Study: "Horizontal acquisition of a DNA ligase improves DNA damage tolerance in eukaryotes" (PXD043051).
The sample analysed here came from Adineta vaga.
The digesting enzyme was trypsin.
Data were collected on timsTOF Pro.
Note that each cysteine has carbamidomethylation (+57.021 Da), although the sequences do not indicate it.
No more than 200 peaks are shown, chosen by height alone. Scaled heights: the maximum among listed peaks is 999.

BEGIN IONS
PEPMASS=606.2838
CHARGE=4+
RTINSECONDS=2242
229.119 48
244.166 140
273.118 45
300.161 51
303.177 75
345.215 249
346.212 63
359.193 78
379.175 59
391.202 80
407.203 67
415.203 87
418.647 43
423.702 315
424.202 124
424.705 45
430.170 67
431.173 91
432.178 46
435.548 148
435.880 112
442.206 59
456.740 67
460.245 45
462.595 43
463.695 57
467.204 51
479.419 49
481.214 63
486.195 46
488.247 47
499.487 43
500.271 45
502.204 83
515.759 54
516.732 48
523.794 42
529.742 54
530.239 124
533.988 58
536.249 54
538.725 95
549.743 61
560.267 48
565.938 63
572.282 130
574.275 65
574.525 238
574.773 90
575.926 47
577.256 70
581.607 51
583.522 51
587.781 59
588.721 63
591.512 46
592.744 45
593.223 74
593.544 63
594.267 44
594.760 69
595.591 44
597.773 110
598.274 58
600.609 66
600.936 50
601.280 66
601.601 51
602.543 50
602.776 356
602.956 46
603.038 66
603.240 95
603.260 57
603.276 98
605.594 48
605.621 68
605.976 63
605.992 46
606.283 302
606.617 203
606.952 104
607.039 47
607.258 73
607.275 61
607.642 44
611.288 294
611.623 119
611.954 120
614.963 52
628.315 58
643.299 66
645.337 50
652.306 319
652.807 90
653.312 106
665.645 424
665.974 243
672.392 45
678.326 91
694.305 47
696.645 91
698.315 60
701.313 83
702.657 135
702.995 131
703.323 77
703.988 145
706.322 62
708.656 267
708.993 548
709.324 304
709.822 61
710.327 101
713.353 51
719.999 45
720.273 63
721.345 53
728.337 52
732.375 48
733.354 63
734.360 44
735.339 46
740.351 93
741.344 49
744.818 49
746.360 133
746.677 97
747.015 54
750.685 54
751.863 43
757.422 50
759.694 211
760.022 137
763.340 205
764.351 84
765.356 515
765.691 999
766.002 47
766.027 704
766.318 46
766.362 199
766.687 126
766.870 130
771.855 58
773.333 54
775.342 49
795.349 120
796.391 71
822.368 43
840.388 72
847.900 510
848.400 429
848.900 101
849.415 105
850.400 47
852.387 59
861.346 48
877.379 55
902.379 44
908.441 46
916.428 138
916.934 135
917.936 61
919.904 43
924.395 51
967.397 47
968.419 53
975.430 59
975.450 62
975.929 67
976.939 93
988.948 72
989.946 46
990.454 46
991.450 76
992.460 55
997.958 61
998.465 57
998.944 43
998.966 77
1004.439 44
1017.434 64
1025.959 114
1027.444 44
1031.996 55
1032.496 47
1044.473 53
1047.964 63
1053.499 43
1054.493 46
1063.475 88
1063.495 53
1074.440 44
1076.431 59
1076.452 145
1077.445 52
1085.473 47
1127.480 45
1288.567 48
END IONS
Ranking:
1. GAGLEYHYIDVKDDDRDDTPK	very strong
Modified residues: none; Bond coverage: 13 of 20; Observed mass: 2421.106 Da
Fragment annotation:
  765.691 y19+++ isotope
  766.027 y19+++ 2nd isotope
  708.993 y17+++ isotope
  765.356 y19+++
  847.900 y14++
  848.400 y14++ isotope
  665.645 y16+++
  602.776 y10++
  652.306 y11++
  423.702 y7++
  709.324 y17+++ 2nd isotope
  606.283 precursor++++
  611.288 y15+++
  708.656 y17+++
  345.215 y3
  665.974 y16+++ isotope
  766.362 y19+++ 3rd isotope
  1076.452 y9
  244.166 y2
  916.428 y15++
  916.934 y15++ isotope
  424.202 y7++ isotope
  611.954 y15+++ 2nd isotope
  611.623 y15+++ isotope
  653.312 y11++ 2nd isotope
  848.900 y14++ 2nd isotope
  538.725 y9++
  652.807 y11++ isotope
  701.313 y12-NH3++
  998.966 y16++ 2nd isotope
  988.948 y16-H2O++
  430.170 EYH internal
  643.299 y11-H2O++
  574.275 y19++++
  481.214 y8++
  997.958 y16++
  998.465 y16++ isotope
  728.337 b7
  713.353 y6-H2O
  424.705 y7++ 2nd isotope
  460.245 y4
  594.267 y10-NH3++